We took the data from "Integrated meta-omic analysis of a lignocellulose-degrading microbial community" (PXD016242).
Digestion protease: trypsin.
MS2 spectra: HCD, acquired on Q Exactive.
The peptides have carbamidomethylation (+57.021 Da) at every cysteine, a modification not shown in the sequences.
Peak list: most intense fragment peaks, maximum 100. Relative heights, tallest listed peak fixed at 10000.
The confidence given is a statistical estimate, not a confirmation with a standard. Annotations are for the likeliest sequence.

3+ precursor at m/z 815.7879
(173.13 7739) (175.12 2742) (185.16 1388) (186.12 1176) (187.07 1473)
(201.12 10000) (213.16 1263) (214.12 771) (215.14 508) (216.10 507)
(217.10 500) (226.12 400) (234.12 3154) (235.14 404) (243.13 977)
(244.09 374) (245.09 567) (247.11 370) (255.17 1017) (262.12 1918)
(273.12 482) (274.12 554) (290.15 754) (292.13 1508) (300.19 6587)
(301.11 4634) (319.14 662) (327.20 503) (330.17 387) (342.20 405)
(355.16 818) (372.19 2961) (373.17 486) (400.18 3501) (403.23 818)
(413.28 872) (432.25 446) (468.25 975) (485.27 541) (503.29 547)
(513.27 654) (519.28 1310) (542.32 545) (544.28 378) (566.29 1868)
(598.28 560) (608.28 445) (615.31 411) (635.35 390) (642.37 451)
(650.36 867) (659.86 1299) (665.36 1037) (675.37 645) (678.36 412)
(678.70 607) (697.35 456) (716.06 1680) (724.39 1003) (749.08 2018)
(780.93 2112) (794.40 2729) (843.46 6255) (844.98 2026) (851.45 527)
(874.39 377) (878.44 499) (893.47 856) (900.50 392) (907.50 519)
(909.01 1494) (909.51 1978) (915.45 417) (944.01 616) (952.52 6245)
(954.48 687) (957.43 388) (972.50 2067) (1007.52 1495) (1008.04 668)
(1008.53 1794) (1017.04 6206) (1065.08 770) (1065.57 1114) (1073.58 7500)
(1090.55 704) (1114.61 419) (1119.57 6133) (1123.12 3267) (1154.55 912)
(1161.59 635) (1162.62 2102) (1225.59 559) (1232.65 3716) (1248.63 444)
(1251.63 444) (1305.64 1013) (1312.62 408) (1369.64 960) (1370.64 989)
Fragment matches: y1 +R (175.12), y5 (503.29), y6 +F (650.36), y9 +GTV (907.50), y11 +SA (1065.57), y12 +P (1162.62), y13(2+) +R (659.86), y14(2+) +E (724.39), y15(2+) +L (780.93), y16(2+) +K (844.98), y17(2+) +Q (909.01), y18(2+) +S (952.52), y19(2+) +E (1017.04), y20(2+) +L (1073.58), y20(3+) (716.06), y21(2+) +V (1123.12), y21(3+) (749.08), b2 +SL (201.12), b3 +V (300.19), b4 +L (413.28), b5 +E (542.32), b11(2+) (642.37), y17-NH3(2+) (900.50), y18-NH3(2+) (944.01), y19-H2O(2+) (1008.04), y19-NH3(2+) (1008.53), y20-NH3(2+) (1065.08), y21-NH3(2+) (1114.61), a2 (173.13), int. LV-CO (185.16), int. LV (213.16), int. LE-CO (215.14), int. SQ (216.10), int. LE (243.13), int. LES (330.17), int. VLE (342.20), y17(2+) M+1 (909.51)
Possible peptides:
* SLVLESQKLERPSAGTVFGASLR - 99%
Mods: none | Formula: C107H181N31O34 | Monoisotopic mass: 2444.3387 Da | Mass error: +1.3 ppm | Intensity explained: 52% | Backbone bonds with an ion: 15 of 22 | Source protein: TldD protein (tldD, B5Y9Y2) | Location: 33-55 | Precursor neutral mass: 2444.342 Da | Stretches of unproven order: S1-L2, S13-A14, G15-V17, G19-L22
Probably mixed in: GENVIFEPAGVSGEVK (2+), giving b2 (187.07), b3 (301.11), b4 (400.18), y4 (432.25), b5 (513.27), y5 (519.28), y7 (675.37), y9 (843.46), y10 (972.50), y11 (1119.57), y12 (1232.65)